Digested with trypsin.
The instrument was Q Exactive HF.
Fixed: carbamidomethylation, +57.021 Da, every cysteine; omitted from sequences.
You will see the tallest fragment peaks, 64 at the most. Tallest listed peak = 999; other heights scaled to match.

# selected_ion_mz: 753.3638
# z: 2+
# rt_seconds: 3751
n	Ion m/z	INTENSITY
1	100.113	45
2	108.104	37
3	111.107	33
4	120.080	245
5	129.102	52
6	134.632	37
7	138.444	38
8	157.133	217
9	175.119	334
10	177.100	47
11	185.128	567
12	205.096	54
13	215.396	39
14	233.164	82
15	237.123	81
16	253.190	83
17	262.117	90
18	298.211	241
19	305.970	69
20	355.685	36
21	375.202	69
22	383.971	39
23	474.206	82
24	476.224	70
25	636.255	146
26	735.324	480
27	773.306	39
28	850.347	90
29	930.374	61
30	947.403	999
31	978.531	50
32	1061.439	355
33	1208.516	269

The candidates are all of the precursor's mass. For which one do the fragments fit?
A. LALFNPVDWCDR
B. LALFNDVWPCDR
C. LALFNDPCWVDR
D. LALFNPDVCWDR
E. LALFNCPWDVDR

Choice D, LALFNPDVCWDR. Matches among the b and y ions: 9 for A, 7 for B, 8 for C, 11 for D and 7 for E.

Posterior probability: 0.99
Marked peaks:
175.119	y1
476.224	y3
636.255	y4
735.324	y5
850.347	y6
947.403	y7
474.206	y7++
1061.439	y8
1208.516	y9
185.128	b2
298.211	b3
930.374	y7-NH3
157.133	a2
262.117	int FN
375.202	int LFN
120.080	imm. F